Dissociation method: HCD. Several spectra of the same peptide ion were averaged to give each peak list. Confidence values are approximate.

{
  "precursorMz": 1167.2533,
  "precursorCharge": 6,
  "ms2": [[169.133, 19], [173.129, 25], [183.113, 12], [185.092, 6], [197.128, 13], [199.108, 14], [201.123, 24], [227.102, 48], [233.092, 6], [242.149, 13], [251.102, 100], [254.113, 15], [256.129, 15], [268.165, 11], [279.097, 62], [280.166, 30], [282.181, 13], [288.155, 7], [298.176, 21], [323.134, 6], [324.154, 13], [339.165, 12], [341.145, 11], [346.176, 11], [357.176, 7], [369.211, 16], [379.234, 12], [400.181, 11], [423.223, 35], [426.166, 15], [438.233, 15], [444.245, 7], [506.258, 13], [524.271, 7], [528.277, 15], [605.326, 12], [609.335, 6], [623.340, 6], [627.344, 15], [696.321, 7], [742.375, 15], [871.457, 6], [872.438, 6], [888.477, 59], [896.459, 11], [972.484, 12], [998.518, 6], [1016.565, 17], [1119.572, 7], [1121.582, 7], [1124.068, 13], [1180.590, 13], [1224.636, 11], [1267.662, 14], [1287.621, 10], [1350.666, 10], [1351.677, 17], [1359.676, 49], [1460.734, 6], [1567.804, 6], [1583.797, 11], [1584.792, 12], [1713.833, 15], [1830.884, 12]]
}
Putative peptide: DYFPEPVTVSWNSGALTSGVHTFPAVLQSSGLYSLSSVVTVPSSSLGTQTYICNVNHKPSNTKVDK - 0.60
Fragment ions: a_2 = 251.102, b_2 = 279.097, y_8 = 888.477, y_25++ = 1359.676, y_11+++ = 423.223, internal-PVT-H2O = 280.166, internal-PVT = 298.176, y_9 = 1016.565, internal-PSNTKV = 627.344, b_3 = 426.166, internal-PSNTK = 528.277, y_11 = 1267.662, internal-GAL = 242.149, internal-QTYI = 506.258, y_21++ = 1180.590, y_20++ = 1124.068, internal-PEP = 324.154, y_14 isotope = 1584.792, y_17-NH3++ = 972.484, y_14 = 1583.797, internal-TFP = 346.176, internal-PAV = 268.165, internal-PSNT = 400.181, y_25-H2O++ = 1350.666, internal-TVS = 288.155, internal-PEPVT = 524.271, internal-TKVD = 444.245, internal-PEPVTV = 623.340, y_8-NH3 = 871.457